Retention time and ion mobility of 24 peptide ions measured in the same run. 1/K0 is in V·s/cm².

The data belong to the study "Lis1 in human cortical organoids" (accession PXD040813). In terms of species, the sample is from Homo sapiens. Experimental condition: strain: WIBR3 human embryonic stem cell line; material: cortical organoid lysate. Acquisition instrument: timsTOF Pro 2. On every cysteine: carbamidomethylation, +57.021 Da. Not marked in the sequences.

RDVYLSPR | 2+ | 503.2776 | 13.3 min | 0.851
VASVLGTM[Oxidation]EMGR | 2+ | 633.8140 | 32.3 min | 0.925
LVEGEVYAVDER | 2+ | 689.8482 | 36.9 min | 0.927
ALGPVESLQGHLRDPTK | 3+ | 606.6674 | 41.3 min | 0.823
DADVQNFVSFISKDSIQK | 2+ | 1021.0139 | 67.9 min | 1.202
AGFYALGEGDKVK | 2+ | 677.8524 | 32.0 min | 0.972
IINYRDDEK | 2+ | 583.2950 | 10.2 min | 0.864
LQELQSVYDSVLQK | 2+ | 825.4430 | 60.1 min | 1.040
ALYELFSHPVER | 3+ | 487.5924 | 50.5 min | 0.813
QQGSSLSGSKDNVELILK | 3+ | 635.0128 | 41.5 min | 0.872
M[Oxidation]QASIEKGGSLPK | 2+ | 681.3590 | 13.3 min | 0.986
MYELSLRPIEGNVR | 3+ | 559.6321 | 51.9 min | 0.824
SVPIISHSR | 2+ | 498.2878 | 13.4 min | 0.816
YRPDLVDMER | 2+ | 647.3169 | 33.2 min | 0.902
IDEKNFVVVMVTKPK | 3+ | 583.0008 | 47.7 min | 0.858
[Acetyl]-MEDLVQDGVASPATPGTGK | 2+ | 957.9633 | 64.0 min | 1.096
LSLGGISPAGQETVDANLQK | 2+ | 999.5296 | 54.9 min | 1.112
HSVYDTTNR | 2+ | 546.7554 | 4.3 min | 0.842
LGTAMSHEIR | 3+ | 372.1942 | 15.0 min | 0.694
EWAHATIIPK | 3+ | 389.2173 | 33.6 min | 0.760
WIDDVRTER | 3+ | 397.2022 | 23.2 min | 0.713
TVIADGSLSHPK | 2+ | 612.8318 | 17.1 min | 0.923
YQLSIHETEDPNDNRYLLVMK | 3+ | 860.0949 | 54.9 min | 1.008
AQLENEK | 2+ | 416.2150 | 2.5 min | 0.729